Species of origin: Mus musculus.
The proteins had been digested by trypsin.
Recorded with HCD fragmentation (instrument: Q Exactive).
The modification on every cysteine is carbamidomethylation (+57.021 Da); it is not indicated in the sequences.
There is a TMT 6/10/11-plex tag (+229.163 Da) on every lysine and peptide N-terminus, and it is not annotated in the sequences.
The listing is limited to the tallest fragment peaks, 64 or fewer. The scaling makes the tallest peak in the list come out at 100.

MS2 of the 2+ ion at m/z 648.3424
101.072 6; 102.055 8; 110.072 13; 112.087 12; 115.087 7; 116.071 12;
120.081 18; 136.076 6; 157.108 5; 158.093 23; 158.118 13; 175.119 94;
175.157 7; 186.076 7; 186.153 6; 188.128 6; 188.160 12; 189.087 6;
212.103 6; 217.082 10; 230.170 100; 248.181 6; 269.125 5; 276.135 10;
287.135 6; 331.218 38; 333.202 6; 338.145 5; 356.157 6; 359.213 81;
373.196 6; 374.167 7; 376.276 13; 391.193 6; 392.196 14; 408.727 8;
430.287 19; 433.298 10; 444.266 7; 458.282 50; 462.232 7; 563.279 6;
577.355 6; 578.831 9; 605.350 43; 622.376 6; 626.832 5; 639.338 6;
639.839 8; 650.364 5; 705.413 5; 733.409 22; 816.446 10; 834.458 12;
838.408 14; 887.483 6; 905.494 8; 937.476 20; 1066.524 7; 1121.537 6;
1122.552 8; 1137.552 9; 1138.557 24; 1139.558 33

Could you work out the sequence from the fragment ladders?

Precursor m/z 648.3424 at 2+ works out to 1294.670 Da neutral mass.

y series, C-terminal end first, starting from the mass of water plus a proton (19.018):
y1 175.119: +156.101 = R
y3 391.193: +216.074 = a mass that would fit D + T, or E + S
y4 462.232: +71.039 = A
y5 563.279: +101.047 = T
y7 838.408: +275.129 = a mass that would fit F + Q
y8 937.476: +99.068 = V
Intact peptide (MH+) less the final y ion: 358.20 = E with the terminal +229.16

b series, read from the N-terminus, beginning at a proton (1.007):
b1 359.213: +358.206 = E with the terminal +229.16
b2 458.282: +99.069 = V
b3 605.350: +147.068 = F
b4 733.409: +128.059 = Q
b5 834.458: +101.049 = T
b6 905.494: +71.036 = A
The gap from the last b ion to the whole peptide (MH+, less water) is 372.17, which corresponds to a mass that would fit W + W

These singly charged ions give only part of the sequence: EVFQTA[216.074 Da]R.

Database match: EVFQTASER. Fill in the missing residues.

Gap 216.074 -> SE (216.075)
Its calculated mass is 1294.672 Da, and the precursor gives 1294.670.

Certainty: near certain
Assigned peaks:
175.119 y1 +R
391.193 y3 +SE
462.232 y4 +A
563.279 y5 +T
838.408 y7 +FQ
937.476 y8 +V
359.213 b1 +E
458.282 b2 +V
605.350 b3 +F
733.409 b4 +Q
834.458 b5 +T
905.494 b6 +A
157.108 y1-H2O
158.093 y1-NH3
287.135 y2-NH3
374.167 y3-NH3
816.446 b5-H2O
887.483 b6-H2O
331.218 a1
430.287 a2
577.355 a3
705.413 a4
639.338 precursor-H2O²⁺
189.087 SE-CO internal
217.082 SE internal
276.135 FQ internal
101.072 immonium Q
102.055 immonium E
112.087 immonium R-NH3
120.081 immonium F
230.170 tag ion
639.839 precursor-H2O²⁺ 13C